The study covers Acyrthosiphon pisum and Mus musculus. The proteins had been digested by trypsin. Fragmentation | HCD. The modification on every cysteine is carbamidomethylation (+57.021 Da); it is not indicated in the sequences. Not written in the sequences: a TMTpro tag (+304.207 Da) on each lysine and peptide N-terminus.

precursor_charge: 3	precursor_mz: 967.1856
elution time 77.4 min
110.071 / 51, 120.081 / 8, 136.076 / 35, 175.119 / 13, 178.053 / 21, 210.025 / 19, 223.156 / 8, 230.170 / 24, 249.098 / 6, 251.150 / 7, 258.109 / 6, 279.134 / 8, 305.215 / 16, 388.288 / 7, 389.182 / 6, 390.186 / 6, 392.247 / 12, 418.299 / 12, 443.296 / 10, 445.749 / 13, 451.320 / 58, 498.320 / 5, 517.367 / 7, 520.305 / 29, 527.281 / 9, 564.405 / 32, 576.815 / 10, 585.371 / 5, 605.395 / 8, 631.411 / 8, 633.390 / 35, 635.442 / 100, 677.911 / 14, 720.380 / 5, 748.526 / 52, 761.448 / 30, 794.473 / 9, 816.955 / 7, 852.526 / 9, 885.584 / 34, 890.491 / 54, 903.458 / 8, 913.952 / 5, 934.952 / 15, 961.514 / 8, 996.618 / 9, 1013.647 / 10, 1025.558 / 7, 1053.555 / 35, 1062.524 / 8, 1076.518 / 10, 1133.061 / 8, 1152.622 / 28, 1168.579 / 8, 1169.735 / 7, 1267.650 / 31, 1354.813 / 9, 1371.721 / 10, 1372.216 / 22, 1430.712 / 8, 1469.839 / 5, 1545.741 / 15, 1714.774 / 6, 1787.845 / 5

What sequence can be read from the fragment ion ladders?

The neutral mass of the precursor (m/z 967.1856, 3+) is 2898.535 Da.

y ladder (C-terminus first), start = water + proton (19.018):
y1 451.320: +432.302 = K(+304.21)
y2 564.405: +113.085 = L/I
y3 635.442: +71.037 = A
y4 748.526: +113.084 = L/I
y5 885.584: +137.058 = H
y6 1013.647: +128.063 = Q
y? 1169.735: +156.088 = possibly R, or G + V
y? 1354.813: +185.078 = possibly A + N, or G + Q
y? 1469.839: +115.026 = a mass that would fit D
Going from the last y ion to the whole peptide (MH+): 1429.70 = a stretch that the mass alone does not identify

b series, N-terminal residue first, counted from a proton (1.007):
b1 392.247: +391.240 = S with the terminal +304.21
b2 520.305: +128.058 = Q
b3 633.390: +113.085 = L/I
b4 761.448: +128.058 = Q
b5 890.491: +129.043 = E
b6 1053.555: +163.064 = Y
b7 1152.622: +99.067 = V
b8 1267.650: +115.028 = D
b9 1430.712: +163.062 = Y
b10 1545.741: +115.029 = a mass that would fit D
b? 1787.845: +242.104 = possibly N + Q

Given the precursor mass, the b ion at 1787.845 and the y ion at 1169.735 break bonds that are 57.03 apart: G
Given the precursor mass, the b ion at 1787.845 and the y ion at 1013.647 break bonds that are 99.06 apart: V

Partial sequence: SQLQEYVDY[115.029 Da][185.078 Da]GVQHLALK. I and L are not distinguished.

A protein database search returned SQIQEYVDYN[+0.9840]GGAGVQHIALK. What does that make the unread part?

- N[+0.9840]: calculated 115.027, observed 115.029
- GGA: calculated 185.080, observed 185.078
Its calculated mass is 2898.537 Da, and the precursor gives 2898.535.

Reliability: almost certain
Fragment ions: 110.07 -> imm. H, 136.08 -> imm. Y, 223.16 -> internal-HI-CO, 251.15 -> internal-HI, 258.11 -> internal-QE, 305.22 -> whole tag, 392.25 -> b1, 443.30 -> y5++, 451.32 -> y1, 520.31 -> b2, 564.41 -> y2, 585.37 -> y8++, 605.40 -> a3, 633.39 -> b3, 635.44 -> y3, 677.91 -> y11++, 748.53 -> y4, 761.45 -> b4, 816.96 -> y13++, 885.58 -> y5, 890.49 -> b5, 961.51 -> prec-NH3+++, 996.62 -> y6-NH3, 1013.65 -> y6, 1025.56 -> a6, 1053.56 -> b6, 1076.52 -> b17++, 1133.06 -> b18++, 1152.62 -> b7, 1168.58 -> b19++, 1169.74 -> y8, 1267.65 -> b8, 1354.81 -> y11, 1430.71 -> b9, 1469.84 -> y12, 1545.74 -> b10, 1787.85 -> b14